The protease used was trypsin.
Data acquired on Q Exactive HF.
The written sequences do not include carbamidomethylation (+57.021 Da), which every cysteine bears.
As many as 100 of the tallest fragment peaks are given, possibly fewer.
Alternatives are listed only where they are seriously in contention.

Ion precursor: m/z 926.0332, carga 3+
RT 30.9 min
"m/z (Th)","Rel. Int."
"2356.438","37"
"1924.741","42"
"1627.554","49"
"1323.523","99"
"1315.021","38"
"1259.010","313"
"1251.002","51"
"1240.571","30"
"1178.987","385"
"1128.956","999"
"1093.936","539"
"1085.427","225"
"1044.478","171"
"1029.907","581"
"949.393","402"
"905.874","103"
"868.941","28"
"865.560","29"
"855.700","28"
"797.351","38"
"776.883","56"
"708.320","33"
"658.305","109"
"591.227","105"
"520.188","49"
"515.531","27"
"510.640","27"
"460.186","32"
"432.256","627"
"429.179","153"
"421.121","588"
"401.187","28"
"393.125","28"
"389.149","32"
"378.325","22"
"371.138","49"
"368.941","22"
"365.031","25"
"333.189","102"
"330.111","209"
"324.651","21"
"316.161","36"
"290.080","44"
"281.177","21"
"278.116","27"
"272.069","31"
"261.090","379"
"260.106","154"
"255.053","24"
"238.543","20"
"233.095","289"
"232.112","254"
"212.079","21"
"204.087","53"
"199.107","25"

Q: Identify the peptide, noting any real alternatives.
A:
#1 MECVAQCSGCYDRDGNYYDVGTR [99%]

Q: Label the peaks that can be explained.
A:
m/z 333.189: y3
m/z 432.256: y4
m/z 1044.478: y9
m/z 658.305: y11²⁺
m/z 797.351: y13²⁺
m/z 905.874: y15²⁺
m/z 949.393: y16²⁺
m/z 1128.956: y19²⁺
m/z 261.090: b2
m/z 421.121: b3
m/z 520.188: b4
m/z 591.227: b5
m/z 316.161: y3-NH3
m/z 233.095: a2
m/z 393.125: a3
m/z 232.112: int CV-CO
m/z 260.106: int CV
m/z 272.069: int EC-H2O
m/z 278.116: int NY
m/z 290.080: int EC
m/z 371.138: int ECV-H2O
m/z 389.149: int ECV
m/z 460.186: int ECVA

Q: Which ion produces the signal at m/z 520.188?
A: The peak at m/z 520.188 is b4: the first 4 residues (MECV), charge 1+.

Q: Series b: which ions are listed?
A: b2, b3, b4 and b5.

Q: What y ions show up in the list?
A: y3, y4, y9, y11, y13, y15, y16 and y19.

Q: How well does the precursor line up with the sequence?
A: The calculated m/z equals 926.0333; accordingly, the error equals -0.1 ppm.